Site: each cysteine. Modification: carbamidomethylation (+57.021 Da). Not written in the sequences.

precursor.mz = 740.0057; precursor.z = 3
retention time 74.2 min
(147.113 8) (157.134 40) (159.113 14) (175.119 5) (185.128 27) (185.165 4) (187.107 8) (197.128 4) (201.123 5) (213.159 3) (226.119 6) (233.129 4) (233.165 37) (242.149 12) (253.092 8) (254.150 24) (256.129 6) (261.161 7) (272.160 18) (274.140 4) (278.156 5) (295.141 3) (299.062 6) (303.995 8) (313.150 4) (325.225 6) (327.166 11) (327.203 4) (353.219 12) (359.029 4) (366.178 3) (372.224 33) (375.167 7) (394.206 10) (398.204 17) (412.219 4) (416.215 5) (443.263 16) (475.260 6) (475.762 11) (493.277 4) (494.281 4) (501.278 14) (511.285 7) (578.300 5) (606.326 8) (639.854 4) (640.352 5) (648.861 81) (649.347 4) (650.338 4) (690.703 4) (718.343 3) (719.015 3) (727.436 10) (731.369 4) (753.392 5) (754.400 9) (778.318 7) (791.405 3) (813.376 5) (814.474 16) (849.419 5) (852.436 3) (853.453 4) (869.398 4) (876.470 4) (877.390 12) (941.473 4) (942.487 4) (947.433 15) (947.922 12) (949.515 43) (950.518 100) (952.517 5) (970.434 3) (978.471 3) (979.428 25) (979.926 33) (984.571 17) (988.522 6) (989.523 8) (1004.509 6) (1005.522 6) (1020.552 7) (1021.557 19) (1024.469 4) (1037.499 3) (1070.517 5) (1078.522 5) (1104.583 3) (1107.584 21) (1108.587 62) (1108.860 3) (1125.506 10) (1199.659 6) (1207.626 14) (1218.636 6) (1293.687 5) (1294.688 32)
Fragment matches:
a2: 233.165
y17 2+ iso1: 979.926
y17 2+: 979.428
y17-CH4SO 2+: 947.433
y15 2+: 877.390
y1: 147.113
b2: 261.161
y9: 1070.517
y2: 278.156
y8: 941.473
y17-H2O 2+: 970.434
Matches:
* FLGM[Oxidation]ESCGIHETTFNSIMK [25%]
* something unlisted [75%]

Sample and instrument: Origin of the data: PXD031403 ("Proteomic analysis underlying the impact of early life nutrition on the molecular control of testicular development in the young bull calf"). This one is from Bos taurus. Recorded for this sample: material: testes parenchyma. Cleavage enzyme: trypsin. Data were collected with HCD fragmentation on Q Exactive.